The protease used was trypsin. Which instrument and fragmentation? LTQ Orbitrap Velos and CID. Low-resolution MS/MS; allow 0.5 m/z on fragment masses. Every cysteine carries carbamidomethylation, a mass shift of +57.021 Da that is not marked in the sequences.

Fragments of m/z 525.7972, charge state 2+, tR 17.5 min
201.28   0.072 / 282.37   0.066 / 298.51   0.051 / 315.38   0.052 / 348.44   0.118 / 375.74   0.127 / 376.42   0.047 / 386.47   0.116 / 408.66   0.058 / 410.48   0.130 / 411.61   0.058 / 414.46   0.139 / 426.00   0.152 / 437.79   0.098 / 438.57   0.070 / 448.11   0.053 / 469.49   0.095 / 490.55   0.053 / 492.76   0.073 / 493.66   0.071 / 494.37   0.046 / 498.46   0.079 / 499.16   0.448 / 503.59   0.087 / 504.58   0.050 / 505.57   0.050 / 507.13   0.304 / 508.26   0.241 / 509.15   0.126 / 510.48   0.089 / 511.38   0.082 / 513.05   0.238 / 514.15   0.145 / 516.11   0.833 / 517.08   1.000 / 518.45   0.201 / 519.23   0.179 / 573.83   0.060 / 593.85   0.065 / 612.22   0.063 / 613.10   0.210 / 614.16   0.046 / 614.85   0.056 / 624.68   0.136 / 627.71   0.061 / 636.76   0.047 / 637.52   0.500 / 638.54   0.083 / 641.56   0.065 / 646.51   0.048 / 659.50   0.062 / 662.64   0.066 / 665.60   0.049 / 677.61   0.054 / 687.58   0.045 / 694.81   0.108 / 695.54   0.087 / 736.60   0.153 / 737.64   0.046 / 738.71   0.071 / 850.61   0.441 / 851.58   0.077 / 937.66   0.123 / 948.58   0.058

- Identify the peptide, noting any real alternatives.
  LSNVNLQEK(+6.02)
Posterior probability: 99%

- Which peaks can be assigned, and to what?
  - y2, 282.37
- y3, 410.48
- y5, 637.52
- y6, 736.60
- y7, 850.61
- y7++, 426.00
- y8, 937.66
- y8++, 469.49
- b2, 201.28
- b3, 315.38
- b4, 414.46
- b6, 641.56
- b5-H2O, 510.48
- precursor-H2O++, 517.08
- y5 iso1, 638.54
- y6 iso1, 737.64
- y7 iso1, 851.58

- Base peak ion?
  The ion observed at m/z 517.08 is precursor-H2O++. It represents the whole peptide after loss of water.

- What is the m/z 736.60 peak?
  m/z 736.60 = y6; the last 6 residues (VNLQEK), charge 1+.